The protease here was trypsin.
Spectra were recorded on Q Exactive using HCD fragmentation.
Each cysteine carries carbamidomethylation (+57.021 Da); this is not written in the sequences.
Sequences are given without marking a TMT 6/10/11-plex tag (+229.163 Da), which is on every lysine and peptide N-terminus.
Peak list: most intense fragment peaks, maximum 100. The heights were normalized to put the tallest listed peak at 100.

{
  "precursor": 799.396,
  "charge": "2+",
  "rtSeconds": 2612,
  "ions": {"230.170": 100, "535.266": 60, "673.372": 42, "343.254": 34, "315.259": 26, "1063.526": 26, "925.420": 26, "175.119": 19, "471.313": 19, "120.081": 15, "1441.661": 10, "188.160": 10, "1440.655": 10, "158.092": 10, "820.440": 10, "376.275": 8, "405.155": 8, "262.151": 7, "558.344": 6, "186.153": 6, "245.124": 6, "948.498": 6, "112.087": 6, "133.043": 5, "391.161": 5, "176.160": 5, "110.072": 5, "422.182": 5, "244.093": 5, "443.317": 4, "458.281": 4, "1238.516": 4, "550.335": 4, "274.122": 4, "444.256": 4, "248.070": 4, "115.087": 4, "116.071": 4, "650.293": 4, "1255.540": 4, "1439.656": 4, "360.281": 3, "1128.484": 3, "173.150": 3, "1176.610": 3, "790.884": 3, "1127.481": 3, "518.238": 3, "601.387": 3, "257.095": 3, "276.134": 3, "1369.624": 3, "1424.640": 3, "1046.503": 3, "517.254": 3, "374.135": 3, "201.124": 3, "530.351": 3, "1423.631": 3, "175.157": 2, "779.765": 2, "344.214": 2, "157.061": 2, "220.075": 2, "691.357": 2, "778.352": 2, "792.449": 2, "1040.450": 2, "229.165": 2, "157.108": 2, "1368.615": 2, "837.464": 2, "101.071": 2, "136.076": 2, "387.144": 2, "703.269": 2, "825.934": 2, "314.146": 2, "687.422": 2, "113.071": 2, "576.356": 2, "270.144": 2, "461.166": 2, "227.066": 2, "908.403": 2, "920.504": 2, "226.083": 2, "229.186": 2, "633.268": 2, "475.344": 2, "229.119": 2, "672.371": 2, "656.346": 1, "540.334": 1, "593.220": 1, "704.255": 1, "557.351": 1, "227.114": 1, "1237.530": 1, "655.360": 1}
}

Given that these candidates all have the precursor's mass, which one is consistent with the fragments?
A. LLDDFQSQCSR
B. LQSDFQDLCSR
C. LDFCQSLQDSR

The answer is B.

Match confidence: 0.99
Explained peaks:
- immonium Q, 101.071
- immonium R-NH3, 112.087
- immonium F, 120.081
- immonium C(cam), 133.043
- y1-H2O, 157.108
- y1-NH3, 158.092
- y1, 175.119
- int DL-CO, 201.124
- int CS-CO, 220.075
- int DL, 229.119
- cleaved tag, 230.170
- int QD, 244.093
- y2-NH3, 245.124
- int CS, 248.070
- y2, 262.151
- int LC, 274.122
- int FQ, 276.134
- a1, 315.259
- b1, 343.254
- int DFQ, 391.161
- y3-NH3, 405.155
- y3, 422.182
- a2, 443.317
- b2, 471.313
- y4-H2O, 517.254
- y4-NH3, 518.238
- a3, 530.351
- y4, 535.266
- b3-H2O, 540.334
- b3, 558.344
- y5-NH3, 633.268
- y5, 650.293
- b4-H2O, 655.360
- b4-NH3, 656.346
- b4, 673.372
- y6, 778.352
- p-NH3++, 790.884
- a5, 792.449
- b5, 820.440
- a6, 920.504
- y7, 925.420
- b6, 948.498
- y8, 1040.450
- b7-NH3, 1046.503
- b7, 1063.526
- y9, 1127.481
- y9 isotope, 1128.484
- b8, 1176.610
- y10-H2O, 1237.530
- y10-NH3, 1238.516
- y10, 1255.540